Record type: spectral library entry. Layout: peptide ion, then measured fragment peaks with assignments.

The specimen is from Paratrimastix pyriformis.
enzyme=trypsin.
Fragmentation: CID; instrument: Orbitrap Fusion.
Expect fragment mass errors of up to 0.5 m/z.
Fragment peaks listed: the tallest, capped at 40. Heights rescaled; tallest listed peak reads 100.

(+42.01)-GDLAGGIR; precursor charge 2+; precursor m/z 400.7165
158.08 2 y1-NH3
175.16 13 y1
215.19 4 b2
228.22 1
255.19 1
271.32 2
288.28 4 y2
293.70 3 y6^2+
300.18 10 a3
327.24 3 y3-H2O
328.21 100 b3
328.97 5
345.30 11 y3
351.21 3 y7^2+
367.18 2
368.22 2
381.19 3 b4-H2O
384.31 3 y4-H2O
385.23 12 y4-NH3
391.74 8 precursor-H2O^2+
456.20 9 b5
473.31 49 y5
474.39 2 y5 isotope
513.26 3 b6
586.34 2 y6
626.39 6 b7
P(correct): 99%

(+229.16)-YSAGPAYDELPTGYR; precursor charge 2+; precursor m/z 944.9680
365.31 8 a1
393.25 22 b1
452.40 5 a2
462.29 5 b2-H2O
480.29 22 b2
523.30 7 a3
533.27 7 b3-H2O
551.23 26 b3
576.32 14 y5-NH3
593.38 27 y5
608.35 22 b4
706.39 55 y6
776.43 20 b6
817.37 8 y7-H2O
824.04 5
835.55 100 y7
880.75 5
911.56 10 a7
922.91 5
923.94 5
930.29 6
936.00 20 precursor-H2O^2+
1054.64 92 b8
1113.61 13 y9
1183.83 56 b9
1266.76 13
1281.78 33 y11
1296.84 50 b10
1297.64 5 b10 isotope
1338.87 48 y12
1339.88 6 y12 isotope
1409.80 25 y13
1496.79 44 y14
1497.77 9 y14 isotope
1659.89 9
1731.02 11
1731.90 8
1732.84 6
1733.93 12
1735.17 21
P(correct): 99%